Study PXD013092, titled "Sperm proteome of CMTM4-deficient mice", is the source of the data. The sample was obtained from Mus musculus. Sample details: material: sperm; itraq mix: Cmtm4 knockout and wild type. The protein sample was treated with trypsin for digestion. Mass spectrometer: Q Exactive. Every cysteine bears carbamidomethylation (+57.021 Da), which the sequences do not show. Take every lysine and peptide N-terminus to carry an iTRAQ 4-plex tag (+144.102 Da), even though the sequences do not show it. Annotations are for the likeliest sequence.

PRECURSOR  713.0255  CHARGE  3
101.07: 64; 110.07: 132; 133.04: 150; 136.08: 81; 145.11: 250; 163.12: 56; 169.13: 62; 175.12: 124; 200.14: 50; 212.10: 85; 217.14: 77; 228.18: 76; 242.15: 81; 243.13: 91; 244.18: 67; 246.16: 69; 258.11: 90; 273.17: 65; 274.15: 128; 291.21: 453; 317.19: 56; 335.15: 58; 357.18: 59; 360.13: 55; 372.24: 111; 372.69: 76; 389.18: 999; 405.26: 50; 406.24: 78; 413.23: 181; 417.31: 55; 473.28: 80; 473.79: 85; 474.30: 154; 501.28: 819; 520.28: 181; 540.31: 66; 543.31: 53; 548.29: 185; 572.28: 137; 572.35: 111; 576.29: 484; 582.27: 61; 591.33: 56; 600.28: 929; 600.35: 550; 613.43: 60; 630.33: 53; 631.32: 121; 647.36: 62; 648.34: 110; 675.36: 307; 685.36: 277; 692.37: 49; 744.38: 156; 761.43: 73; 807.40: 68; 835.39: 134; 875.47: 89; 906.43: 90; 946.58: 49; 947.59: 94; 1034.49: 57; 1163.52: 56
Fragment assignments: 101.07 (immonium Q) | 133.04 (immonium C(cam)) | 136.08 (immonium Y) | 145.11 (tag ion) | 291.21 (y1+) | 357.18 (int QEV) | 360.13 (int CAQ) | 406.24 (y2+) | 413.23 (b3+) | 520.28 (y3+) | 548.29 (a4+) | 576.29 (b4+) | 630.33 (y4-H2O+) | 631.32 (y4-NH3+) | 647.36 (a5+) | 648.34 (y4+) | 675.36 (b5+) | 761.43 (y5+) | 807.40 (a6+) | 835.39 (b6+) | 875.47 (y6+) | 906.43 (b7+) | 1034.49 (b8+) | 1163.52 (b9+)
Putative IDs: {"GPNYVCAQEVNLQNDK": "99%"}
Mods: only the fixed ones | Molecular formula: C85[13C]6H145N25[15N]2O30S | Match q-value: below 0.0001 | Taxon: Mus musculus | Order taken from the database: G1-N3